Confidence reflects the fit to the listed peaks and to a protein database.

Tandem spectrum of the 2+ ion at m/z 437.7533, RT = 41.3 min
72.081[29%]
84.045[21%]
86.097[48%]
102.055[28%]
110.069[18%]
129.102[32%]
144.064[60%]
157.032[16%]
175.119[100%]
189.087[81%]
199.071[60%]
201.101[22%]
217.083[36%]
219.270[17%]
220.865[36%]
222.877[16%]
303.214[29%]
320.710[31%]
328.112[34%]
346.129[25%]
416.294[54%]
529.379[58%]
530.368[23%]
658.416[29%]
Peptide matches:
- DTELLKR 0.99
Formula: C37H67N11O13
Calculated mass: 873.4920 Da
Mass error: +0.1 ppm
Share of listed intensity explained: 70%
Backbone bonds with an ion: 5 of 6
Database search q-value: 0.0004
Protein match: Asparagine--tRNA ligase (asnS, Q04JK7)
Position in protein: 273-279
Taxon: Streptococcus pneumoniae
Peaks accounted for: y1 = 175.119; a2 = 189.087; b2-H2O = 199.071; y4 = 529.379; y3 = 416.294; L/I immonium = 86.097; b2 = 217.083; b3-H2O = 328.112; y5-H2O++ = 320.710; y2 = 303.214; y5 = 658.416; E immonium = 102.055; b3 = 346.129; E-H2O immonium = 84.045

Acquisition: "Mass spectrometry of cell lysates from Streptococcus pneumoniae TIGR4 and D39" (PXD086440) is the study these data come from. The study's record names Streptococcus pneumoniae TIGR4 and Streptococcus pneumoniae D39. Cell lysates of Streptococcus pneumoniae strains TIGR4, a TIGR4 prp deletion mutant and D39 were fractionated by size-exclusion chromatography to identify an unknown protease. Protein bands from SDS-PAGE of the collected fractions were excised and identified by LC-MS/MS. The peptides come from proteins digested with trypsin. The data come from Q Exactive HF.